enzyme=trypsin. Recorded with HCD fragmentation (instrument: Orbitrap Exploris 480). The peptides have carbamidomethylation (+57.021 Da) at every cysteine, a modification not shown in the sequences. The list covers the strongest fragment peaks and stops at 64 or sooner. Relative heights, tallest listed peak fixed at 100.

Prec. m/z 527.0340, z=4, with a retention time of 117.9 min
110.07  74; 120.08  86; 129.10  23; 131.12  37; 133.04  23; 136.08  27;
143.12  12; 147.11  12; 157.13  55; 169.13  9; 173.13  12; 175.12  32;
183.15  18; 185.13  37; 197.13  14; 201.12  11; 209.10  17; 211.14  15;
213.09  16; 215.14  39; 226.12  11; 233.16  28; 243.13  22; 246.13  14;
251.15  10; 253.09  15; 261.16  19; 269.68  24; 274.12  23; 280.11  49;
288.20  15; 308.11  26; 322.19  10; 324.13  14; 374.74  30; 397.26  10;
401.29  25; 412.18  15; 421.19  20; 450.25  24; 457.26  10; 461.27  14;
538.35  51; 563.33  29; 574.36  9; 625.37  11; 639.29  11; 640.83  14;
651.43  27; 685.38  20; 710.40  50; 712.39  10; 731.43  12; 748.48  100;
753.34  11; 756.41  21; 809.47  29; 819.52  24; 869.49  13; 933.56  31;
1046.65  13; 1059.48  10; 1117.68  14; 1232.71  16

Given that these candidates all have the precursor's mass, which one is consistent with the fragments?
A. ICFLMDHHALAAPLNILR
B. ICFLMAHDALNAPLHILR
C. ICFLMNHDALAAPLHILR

The answer is ICFLMAHDALNAPLHILR, option B. Matched b and y fragment ions: 5 for A, 18 for B and 11 for C.

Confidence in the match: high, 99%
Marked peaks:
- y1, 175.12
- y2, 288.20
- y3, 401.29
- y4, 538.35
- y4++, 269.68
- y5, 651.43
- y6, 748.48
- y6++, 374.74
- y7, 819.52
- y8, 933.56
- y9, 1046.65
- y10, 1117.68
- y11, 1232.71
- y12++, 685.38
- y12+++, 457.26
- b2, 274.12
- b3, 421.19
- b9, 1059.48
- y4-NH3++, 261.16
- y13-NH3++, 712.39
- a2, 246.13
- internal AL-CO, 157.13
- internal PL-CO, 183.15
- internal AL, 185.13
- internal AH, 209.10
- internal PL, 211.14
- internal LH, 251.15
- internal HD, 253.09
- internal CF-CO, 280.11
- internal CF, 308.11
- internal AHD, 324.13
- imm(H), 110.07
- imm(F), 120.08
- imm(C(cam)), 133.04